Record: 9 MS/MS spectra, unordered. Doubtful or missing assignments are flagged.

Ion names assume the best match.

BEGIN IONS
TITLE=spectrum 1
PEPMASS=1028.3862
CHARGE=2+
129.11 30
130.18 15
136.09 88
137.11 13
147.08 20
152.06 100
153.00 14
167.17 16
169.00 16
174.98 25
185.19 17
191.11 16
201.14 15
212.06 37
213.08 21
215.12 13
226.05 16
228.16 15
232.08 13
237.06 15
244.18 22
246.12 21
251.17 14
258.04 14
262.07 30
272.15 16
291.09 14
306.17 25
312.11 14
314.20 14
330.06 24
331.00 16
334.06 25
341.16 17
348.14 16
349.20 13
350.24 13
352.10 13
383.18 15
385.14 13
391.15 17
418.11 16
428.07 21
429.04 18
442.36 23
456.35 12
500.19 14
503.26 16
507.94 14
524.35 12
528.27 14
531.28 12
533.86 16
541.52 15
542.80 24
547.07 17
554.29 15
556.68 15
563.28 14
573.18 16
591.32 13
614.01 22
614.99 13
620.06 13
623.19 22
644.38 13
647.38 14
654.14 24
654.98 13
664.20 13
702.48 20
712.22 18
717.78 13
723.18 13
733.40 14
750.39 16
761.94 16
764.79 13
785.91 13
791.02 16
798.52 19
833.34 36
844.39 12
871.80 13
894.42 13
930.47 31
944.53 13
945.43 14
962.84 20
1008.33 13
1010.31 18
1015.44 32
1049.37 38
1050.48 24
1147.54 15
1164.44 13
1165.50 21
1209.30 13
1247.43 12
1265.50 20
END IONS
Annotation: none made
Rank 1: unknown
Precursor neutral mass: 2054.758 Da

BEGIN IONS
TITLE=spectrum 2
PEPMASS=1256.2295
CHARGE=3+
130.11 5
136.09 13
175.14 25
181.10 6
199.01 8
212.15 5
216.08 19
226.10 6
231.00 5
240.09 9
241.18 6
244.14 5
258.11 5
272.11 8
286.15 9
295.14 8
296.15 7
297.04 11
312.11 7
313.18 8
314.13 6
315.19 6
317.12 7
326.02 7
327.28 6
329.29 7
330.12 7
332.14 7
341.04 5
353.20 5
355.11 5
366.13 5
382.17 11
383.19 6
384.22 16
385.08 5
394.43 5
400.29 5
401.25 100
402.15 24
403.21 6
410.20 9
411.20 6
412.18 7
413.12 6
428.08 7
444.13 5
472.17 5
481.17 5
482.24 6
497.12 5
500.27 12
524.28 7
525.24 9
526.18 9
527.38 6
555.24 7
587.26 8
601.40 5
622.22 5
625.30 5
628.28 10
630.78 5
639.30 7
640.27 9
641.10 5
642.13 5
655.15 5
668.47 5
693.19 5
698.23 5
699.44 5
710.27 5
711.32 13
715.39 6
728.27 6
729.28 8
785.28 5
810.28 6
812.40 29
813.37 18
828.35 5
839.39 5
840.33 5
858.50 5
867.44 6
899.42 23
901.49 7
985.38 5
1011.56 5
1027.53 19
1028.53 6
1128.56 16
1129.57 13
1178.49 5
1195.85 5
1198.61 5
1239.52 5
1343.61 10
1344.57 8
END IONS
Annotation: none made
Rank 1: no confident match
Precursor neutral mass: 3765.667 Da

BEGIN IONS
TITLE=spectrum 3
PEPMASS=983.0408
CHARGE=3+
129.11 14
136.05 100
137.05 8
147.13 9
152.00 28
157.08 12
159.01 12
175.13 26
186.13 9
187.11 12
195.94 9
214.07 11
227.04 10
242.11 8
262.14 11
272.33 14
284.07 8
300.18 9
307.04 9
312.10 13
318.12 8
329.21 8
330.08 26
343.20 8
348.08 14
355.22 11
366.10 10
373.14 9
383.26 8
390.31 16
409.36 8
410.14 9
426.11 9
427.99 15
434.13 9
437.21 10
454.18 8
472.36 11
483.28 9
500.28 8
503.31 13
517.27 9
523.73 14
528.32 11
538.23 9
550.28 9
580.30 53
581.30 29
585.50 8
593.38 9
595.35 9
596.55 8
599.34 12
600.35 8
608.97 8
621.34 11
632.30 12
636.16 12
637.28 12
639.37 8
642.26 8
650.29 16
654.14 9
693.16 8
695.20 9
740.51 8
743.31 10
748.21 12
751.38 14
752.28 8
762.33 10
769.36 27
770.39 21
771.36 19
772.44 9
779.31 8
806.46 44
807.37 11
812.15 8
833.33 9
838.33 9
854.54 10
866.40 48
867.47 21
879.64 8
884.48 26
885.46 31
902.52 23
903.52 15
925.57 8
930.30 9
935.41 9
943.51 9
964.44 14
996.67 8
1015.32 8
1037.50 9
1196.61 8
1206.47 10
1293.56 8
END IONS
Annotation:
m/z 157.08: y1-H2O
m/z 159.01: b2
m/z 175.13: y1
m/z 272.33: y2
m/z 329.21: y3
m/z 454.18: b9-H2O²⁺
m/z 483.28: y5
m/z 580.30: y6
m/z 642.26: b6
m/z 806.46: y8
m/z 807.37: y8 iso1
m/z 935.41: y9
m/z 1196.61: b12
Rank 1: SAEPTREPGAEAES[+79.9663]GS[+79.9663]ES[+79.9663]EPEPGPGPR
Estimated probability: 0.95
Precursor mass error: +0.4 ppm; Precursor neutral mass: 2946.101 Da

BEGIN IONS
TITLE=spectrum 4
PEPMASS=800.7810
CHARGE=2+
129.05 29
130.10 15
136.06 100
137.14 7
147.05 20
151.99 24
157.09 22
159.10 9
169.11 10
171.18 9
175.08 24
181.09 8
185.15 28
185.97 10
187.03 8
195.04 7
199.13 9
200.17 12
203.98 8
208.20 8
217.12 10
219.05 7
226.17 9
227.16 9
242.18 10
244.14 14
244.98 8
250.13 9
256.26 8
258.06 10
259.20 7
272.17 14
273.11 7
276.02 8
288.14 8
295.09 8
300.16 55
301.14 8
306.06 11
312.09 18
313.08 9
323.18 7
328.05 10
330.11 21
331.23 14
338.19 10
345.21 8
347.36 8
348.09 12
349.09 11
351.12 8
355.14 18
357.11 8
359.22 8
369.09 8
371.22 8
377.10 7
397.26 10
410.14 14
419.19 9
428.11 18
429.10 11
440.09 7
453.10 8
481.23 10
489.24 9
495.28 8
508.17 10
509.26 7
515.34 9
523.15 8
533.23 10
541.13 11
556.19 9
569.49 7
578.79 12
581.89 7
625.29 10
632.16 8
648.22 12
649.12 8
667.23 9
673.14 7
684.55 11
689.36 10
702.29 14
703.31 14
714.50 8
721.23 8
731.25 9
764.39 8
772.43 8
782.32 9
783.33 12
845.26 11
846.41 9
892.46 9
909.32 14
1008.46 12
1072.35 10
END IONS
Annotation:
m/z 136.06: Imm-Y
m/z 157.09: a2
m/z 185.15: b2
m/z 272.17: a3
m/z 300.16: b3
m/z 533.23: y5-H3PO4
m/z 648.22: y6-H3PO4
m/z 909.32: y9-H3PO4
m/z 1072.35: y10-H3PO4
Rank 1: LADMYGGM[+15.9949]DSDKDS[+79.9663]
Estimated probability: 0.75
Close rivals: LADMYGGM[+15.9949]DS[+79.9663]DKDS (confidence 0.20)
The peaks do not settle the modification site.
Precursor neutral mass: 1599.547 Da

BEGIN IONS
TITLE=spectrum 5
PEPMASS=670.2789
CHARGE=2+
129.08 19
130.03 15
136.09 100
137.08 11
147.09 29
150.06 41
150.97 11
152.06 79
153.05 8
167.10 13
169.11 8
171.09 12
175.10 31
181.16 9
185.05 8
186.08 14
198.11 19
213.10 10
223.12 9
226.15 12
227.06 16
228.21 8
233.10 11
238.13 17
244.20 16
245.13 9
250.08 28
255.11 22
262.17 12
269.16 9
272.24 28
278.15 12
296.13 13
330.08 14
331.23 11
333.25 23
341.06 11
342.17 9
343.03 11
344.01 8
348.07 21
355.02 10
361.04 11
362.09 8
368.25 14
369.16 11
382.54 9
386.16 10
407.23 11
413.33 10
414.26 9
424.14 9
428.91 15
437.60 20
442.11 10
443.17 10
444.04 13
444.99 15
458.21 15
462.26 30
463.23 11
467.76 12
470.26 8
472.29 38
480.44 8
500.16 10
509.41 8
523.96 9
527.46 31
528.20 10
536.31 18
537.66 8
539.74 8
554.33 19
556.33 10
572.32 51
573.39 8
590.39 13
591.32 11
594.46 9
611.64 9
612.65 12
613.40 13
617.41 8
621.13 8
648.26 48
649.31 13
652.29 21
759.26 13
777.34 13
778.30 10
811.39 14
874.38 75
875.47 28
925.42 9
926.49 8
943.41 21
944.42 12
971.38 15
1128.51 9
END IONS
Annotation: none made
Rank 1: not identified
Precursor neutral mass: 1338.543 Da

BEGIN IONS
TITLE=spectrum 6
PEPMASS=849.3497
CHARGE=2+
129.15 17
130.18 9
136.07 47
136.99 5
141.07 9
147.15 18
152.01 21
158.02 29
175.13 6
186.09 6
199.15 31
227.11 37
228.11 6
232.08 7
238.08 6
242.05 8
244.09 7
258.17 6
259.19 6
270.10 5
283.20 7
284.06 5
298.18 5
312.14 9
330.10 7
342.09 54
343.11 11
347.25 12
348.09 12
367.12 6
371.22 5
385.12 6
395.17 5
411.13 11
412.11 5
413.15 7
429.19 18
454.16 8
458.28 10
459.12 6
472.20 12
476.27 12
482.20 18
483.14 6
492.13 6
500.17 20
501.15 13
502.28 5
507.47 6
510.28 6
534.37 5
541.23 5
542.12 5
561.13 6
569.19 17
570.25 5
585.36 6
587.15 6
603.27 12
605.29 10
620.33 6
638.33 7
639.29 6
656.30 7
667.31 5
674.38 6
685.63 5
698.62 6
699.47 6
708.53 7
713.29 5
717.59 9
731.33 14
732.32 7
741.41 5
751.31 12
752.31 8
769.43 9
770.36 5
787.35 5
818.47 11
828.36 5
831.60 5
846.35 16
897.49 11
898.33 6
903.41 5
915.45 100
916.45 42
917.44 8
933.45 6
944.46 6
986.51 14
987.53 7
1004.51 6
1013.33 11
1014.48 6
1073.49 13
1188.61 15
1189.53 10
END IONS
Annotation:
m/z 129.15: y1-H2O
m/z 147.15: y1
m/z 158.02: a2
m/z 186.09: b2
m/z 283.20: b3
m/z 347.25: y3
m/z 395.17: b4-NH3
m/z 458.28: y4-H2O or y9-H3PO4²⁺
m/z 476.27: y4
m/z 510.28: b5-NH3
m/z 605.29: y5
m/z 667.31: b7-H2O
m/z 674.38: y6-H3PO4
m/z 731.33: y7-H3PO4
m/z 732.32: y7-H3PO4 iso1
m/z 818.47: y8-H3PO4
m/z 915.45: y9-H3PO4
m/z 986.51: y10-H3PO4
m/z 987.53: y10-H3PO4 iso1
m/z 1013.33: y9
m/z 1014.48: y9 iso1
m/z 1073.49: y11-H3PO4
m/z 1188.61: y12-H3PO4
m/z 1189.53: y12-H3PO4 iso1
Rank 1: NAPEDSAPSGS[+79.9663]EESLK
Estimated probability: 0.75
Close rivals: NAPEDSAPS[+79.9663]GSEESLK (confidence 0.20)
The peaks do not settle the modification site.
Precursor neutral mass: 1696.685 Da

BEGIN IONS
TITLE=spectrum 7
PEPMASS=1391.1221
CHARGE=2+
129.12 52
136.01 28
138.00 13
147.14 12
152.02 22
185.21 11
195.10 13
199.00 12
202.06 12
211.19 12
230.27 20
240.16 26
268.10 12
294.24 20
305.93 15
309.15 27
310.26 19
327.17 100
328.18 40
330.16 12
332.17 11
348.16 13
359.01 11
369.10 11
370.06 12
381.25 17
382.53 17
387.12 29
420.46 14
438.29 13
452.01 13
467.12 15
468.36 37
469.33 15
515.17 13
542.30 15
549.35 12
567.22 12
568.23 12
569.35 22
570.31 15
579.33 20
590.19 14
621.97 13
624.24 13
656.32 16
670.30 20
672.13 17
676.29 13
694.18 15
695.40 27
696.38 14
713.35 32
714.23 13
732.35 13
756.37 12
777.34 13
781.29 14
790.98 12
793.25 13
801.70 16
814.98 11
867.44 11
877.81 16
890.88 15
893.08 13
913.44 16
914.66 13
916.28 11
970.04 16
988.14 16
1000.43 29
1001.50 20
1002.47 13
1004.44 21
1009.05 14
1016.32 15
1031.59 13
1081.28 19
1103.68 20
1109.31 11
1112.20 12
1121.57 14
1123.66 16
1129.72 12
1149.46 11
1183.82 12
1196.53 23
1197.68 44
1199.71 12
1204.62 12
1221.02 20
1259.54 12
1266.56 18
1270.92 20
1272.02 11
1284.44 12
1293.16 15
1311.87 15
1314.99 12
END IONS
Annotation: none made
Rank 1: no confident match
Precursor neutral mass: 2780.230 Da

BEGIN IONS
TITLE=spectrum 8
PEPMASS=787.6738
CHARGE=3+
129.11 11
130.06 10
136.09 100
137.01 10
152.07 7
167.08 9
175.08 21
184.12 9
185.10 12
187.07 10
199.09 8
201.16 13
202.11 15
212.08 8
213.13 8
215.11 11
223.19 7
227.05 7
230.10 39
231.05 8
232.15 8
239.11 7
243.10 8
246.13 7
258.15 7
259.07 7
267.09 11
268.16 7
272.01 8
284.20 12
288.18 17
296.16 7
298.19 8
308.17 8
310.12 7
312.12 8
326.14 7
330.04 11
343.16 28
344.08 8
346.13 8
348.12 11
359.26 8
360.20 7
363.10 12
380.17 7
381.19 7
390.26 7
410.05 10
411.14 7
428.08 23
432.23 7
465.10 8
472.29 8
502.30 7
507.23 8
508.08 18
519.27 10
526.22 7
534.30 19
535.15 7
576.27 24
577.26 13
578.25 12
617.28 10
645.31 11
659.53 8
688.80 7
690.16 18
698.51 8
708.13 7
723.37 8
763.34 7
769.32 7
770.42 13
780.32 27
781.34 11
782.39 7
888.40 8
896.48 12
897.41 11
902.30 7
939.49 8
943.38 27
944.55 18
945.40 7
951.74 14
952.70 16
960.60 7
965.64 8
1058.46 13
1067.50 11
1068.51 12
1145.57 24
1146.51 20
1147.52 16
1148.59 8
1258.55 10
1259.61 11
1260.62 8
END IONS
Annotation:
m/z 136.09: Imm-Y
m/z 175.08: y1
m/z 202.11: a2
m/z 212.08: b2-H2O
m/z 215.11: y2-NH3
m/z 230.10: b2
m/z 326.14: b3-NH3
m/z 343.16: b3
m/z 346.13: y3-NH3
m/z 363.10: y3
m/z 472.29: y9²⁺
m/z 519.27: y5
m/z 576.27: y6
m/z 698.51: y13²⁺
m/z 723.37: y7
m/z 770.42: b14-H3PO4²⁺
m/z 780.32: y8
m/z 781.34: y8 iso1
m/z 896.48: y17-H3PO4²⁺
m/z 943.38: y9
m/z 944.55: y9 iso1
m/z 960.60: y18-H3PO4²⁺
m/z 1058.46: y10
m/z 1145.57: y11
m/z 1146.51: y11 iso1
m/z 1258.55: y12
Rank 1: NDLQS[+79.9663]PTEHISDYGFGGVMGR picked at isotope +1
Estimated probability: 0.75
Close rivals: NDLQSPT[+79.9663]EHISDYGFGGVMGR picked at isotope +1 (confidence 0.20)
The peaks do not settle the modification site.
Precursor neutral mass: 2360.000 Da (M+1 peak)

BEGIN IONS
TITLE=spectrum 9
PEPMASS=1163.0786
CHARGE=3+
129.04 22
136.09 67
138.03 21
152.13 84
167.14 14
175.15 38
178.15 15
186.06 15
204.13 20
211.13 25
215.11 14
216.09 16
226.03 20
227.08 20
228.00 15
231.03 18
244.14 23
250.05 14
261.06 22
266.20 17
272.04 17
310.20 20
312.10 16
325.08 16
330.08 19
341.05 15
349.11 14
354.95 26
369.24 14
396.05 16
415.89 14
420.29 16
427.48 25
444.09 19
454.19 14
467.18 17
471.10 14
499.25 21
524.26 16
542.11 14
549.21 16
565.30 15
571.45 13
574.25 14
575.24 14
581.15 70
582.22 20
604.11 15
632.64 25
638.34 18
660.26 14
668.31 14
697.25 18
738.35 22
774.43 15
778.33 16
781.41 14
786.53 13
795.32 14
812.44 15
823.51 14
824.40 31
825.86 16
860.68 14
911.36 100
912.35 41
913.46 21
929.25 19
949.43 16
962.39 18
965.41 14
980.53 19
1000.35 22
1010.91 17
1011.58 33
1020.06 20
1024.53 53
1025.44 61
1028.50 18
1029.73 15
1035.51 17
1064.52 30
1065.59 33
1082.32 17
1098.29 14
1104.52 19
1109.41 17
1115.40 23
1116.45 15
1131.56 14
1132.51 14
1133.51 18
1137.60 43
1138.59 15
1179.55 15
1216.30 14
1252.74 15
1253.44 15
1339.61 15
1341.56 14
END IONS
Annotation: none made
Rank 1: unassigned
Precursor neutral mass: 3486.214 Da

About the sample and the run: Species sampled: Mus musculus. MS used: Orbitrap Fusion Lumos. Fragment m/z values are accurate only to about 0.5.